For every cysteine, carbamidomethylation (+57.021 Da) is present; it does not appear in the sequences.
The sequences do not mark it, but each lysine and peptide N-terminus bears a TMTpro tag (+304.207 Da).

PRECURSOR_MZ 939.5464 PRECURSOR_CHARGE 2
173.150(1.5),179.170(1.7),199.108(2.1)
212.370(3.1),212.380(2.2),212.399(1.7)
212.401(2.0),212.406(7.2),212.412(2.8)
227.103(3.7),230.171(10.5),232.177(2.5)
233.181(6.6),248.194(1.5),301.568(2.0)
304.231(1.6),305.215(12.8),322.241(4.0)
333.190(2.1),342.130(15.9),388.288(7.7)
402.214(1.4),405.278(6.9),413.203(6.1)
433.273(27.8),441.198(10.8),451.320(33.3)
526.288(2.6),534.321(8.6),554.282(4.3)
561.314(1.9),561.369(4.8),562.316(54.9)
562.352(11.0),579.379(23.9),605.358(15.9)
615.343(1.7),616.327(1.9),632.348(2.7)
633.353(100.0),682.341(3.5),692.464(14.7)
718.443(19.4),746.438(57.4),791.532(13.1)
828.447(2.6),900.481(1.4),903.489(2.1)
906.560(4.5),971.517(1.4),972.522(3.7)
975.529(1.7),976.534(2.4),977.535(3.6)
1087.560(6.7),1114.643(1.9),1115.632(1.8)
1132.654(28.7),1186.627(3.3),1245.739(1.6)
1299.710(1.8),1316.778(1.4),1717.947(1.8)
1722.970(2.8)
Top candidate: QEAIPEDVIQK
Chance of being right: 0.99
Modifications: only the fixed ones; Elemental formula: C71[13C]14H142N16[15N]4O26; Calculated mass: 1877.0755 Da; Error: +1.4 ppm; Share of listed intensity explained: 83%; Cleavages seen: 9 of 10; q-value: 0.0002; Protein match: Insulin-degrading enzyme (Ide, P35559); Residues the ladder does not order: P5-E6
What each peak is: y1 = 451.32; y2 = 579.38; y3 = 692.46; y4 = 791.53; y5 = 906.56; y7 = 1132.65; y8 = 1245.74; y9 = 1316.78; b1 = 433.27; b2 = 562.32; b3 = 633.35; b4 = 746.44; b7 = 1087.56; b8 = 1186.63; b9 = 1299.71; y2-H2O = 561.37; y2-NH3 = 562.35; y7-H2O = 1114.64; y7-NH3 = 1115.63; b3-H2O = 615.34; b3-NH3 = 616.33; a1 = 405.28; a2 = 534.32; a3 = 605.36; a4 = 718.44; internal-PE-CO = 199.11; internal-PE = 227.10; internal-PED = 342.13; internal-PEDV = 441.20; internal-PEDVI = 554.28; internal-PEDVIQ = 682.34; intact tag = 305.22

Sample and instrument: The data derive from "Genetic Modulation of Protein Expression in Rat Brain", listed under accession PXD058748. The sample was obtained from Rattus norvegicus. Recorded for this sample: material: whole brain. The sample was digested using trypsin. Instrument: Orbitrap Fusion, HCD.